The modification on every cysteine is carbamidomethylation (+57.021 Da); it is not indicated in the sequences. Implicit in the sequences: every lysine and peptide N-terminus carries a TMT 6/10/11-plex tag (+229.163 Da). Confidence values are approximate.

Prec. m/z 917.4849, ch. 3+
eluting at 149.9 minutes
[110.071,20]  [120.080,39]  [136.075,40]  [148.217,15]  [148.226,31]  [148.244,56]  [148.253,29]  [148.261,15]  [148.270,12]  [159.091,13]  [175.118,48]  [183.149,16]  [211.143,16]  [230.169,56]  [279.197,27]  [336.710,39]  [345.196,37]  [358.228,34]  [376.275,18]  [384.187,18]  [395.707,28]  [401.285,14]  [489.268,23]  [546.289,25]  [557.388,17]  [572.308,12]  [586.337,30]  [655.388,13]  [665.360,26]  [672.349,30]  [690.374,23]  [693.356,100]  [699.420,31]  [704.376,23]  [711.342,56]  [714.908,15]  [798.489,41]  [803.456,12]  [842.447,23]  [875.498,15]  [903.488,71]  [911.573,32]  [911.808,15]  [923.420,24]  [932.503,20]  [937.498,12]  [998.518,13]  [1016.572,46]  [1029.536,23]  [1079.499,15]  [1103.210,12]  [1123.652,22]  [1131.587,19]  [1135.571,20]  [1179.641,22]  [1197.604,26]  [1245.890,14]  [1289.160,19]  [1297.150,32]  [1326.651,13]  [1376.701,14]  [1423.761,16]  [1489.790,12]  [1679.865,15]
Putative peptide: QMGFPLIYVEAEQVEDDRLLR - 0.99
Elemental formula: C120[13C]4H197N30[15N]O37S
Calculated monoisotopic mass: 2749.4312 Da
Precursor error: +0.6 ppm
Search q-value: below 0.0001
Protein match: Aminopeptidase (NPEPPS, A0ABI7XWW4)
Protein positions: 500-520
Taxon: Felis catus
Order not shown by the fragments: P5-L6, V9-E10, A11-E12, Q13-D16
Annotation: 120.080 (immonium F), 136.075 (immonium Y), 175.118 (y1), 183.149 (int. PL-CO), 211.143 (int. PL), 230.169 (tag ion), 279.197 (y4++), 336.710 (y5++), 358.228 (b1), 401.285 (y3), 489.268 (b2), 546.289 (b3), 557.388 (y4), 572.308 (y9++), 655.388 (y5-NH3), 665.360 (a4), 672.349 (y11++), 693.356 (b4), 875.498 (a6), 903.488 (b6), 911.808 (p-NH3+++), 998.518 (y8-NH3), 1016.572 (b7), 1029.536 (y17++), 1131.587 (y19++), 1179.641 (b8), 1326.651 (y11-NH3)

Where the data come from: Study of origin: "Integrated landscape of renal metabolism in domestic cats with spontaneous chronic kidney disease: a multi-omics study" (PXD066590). The origin of the sample is Felis catus. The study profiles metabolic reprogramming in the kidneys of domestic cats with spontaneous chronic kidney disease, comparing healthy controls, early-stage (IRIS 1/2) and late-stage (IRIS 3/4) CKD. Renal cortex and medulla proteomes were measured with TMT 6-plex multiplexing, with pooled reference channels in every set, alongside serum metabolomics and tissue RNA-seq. Experimental condition: material: kidney medulla. Enzymatic digestion was performed using trypsin. Run on Orbitrap Fusion Lumos.